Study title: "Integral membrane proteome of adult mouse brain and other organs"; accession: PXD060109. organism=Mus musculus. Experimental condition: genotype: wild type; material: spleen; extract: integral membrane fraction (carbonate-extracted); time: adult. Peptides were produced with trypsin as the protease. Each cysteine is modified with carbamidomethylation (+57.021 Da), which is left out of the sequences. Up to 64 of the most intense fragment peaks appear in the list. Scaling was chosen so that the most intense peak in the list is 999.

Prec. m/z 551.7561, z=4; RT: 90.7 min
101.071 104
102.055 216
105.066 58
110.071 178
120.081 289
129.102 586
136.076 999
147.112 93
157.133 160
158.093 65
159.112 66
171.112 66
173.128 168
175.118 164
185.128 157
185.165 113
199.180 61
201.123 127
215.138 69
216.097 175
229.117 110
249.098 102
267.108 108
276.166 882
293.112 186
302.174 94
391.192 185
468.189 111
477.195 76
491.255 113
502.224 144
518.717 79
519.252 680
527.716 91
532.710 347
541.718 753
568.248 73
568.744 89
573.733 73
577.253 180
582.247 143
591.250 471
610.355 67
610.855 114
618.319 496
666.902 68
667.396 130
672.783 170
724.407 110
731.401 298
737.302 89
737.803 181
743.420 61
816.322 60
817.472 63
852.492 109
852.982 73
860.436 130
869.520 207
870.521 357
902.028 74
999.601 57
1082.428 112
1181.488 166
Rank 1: EHGGAHYSNEVYELVQDTR
Certainty: very strong
PTMs: none
Calculated mass: 2202.9930 Da
Matched intensity: 62%
Bonds covered: 11 of 18
Residues whose order the peaks leave open: E1-H2, G3-N9
Fragment assignments:
ion	m/z
Y immonium	136.076
y2	276.166
b10^2	541.718
y4	519.252
y5	618.319
b11^2	591.250
b10-H2O^2	532.710
y6	731.401
a1	102.055
int(YE)	293.112
y3	391.192
H immonium	110.071
b12^2	672.783
b11	1181.488
y1	175.118
y4-NH3	502.224
b11-H2O^2	582.247
y7	860.436
int(EV-CO)	201.123
b10	1082.428
b9-H2O^2	468.189
int(EV)	229.117
b2	267.108
Q immonium	101.071
b2-H2O	249.098
b13^2	737.302
b9^2	477.195
y1-NH3	158.093